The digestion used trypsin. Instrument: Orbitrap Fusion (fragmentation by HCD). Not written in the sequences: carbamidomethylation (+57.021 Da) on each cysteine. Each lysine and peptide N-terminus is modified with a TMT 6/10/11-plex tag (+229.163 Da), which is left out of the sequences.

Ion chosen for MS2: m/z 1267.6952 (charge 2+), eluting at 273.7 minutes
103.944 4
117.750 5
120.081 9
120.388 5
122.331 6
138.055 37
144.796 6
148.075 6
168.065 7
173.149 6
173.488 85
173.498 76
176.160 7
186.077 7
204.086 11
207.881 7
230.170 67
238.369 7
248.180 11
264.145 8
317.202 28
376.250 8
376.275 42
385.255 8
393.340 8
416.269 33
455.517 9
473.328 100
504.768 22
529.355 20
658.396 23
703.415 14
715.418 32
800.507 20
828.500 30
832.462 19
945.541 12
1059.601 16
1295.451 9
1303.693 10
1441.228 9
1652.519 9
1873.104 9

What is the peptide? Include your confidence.
SVIEGLFQQGLMGIETEPK, probability 99%

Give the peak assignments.
120.081: Imm-F; 230.170: tag ion; 317.202: b1+; 376.275: y1+; 416.269: b2+; 473.328: y2+; 529.355: b3+; 658.396: b4+; 703.415: y4+; 715.418: b5+; 800.507: a6+; 828.500: b6+; 832.462: y5+; 945.541: y6+